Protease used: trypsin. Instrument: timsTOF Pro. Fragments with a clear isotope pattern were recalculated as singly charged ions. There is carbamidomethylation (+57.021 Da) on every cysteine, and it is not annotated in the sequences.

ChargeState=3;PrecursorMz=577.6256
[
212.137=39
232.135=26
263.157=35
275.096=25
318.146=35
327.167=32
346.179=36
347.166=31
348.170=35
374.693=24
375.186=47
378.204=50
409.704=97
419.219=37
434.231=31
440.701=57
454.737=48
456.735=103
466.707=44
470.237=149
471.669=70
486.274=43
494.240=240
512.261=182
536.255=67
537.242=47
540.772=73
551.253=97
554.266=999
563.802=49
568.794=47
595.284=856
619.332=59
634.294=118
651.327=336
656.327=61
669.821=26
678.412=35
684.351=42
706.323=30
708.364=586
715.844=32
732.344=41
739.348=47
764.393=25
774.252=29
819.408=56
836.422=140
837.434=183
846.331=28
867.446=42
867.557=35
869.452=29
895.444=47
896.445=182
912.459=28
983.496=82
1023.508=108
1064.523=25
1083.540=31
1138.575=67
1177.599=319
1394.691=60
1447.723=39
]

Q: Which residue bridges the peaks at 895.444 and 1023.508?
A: The spacing of 128.064 matches glutamine (Q), whose residue mass is 128.059.

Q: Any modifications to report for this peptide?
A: Yes, it bears deamidation on N13.

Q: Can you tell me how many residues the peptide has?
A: It has 15 residues.

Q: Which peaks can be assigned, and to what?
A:
- 554.266: b5
- 595.284: y5
- 708.364: y6
- 651.327: b6
- 1177.599: y10
- 494.240: y4
- 512.261: b9++
- 836.422: y7
- 634.294: b6-NH3
- 1023.508: b9
- 409.704: y7-H2O++
- 983.496: y8
- 540.772: y9++
- 536.255: b5-H2O
- 619.332: b11++
- 819.408: y7-NH3
- 895.444: b8
- 537.242: b5-NH3
- 568.794: b10++
- 486.274: internal-PFQI
- 684.351: b12-NH3++
- 867.446: a8
- 346.179: y6-NH3++
- 347.166: y3
- 374.693: b7++

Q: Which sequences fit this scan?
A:
- QRPGDPPFQITFN[+0.9840]GR: fairly confident, 95%

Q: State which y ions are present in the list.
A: y3, y4, y5, y6, y7, y8, y9 and y10.

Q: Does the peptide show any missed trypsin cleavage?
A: Zero.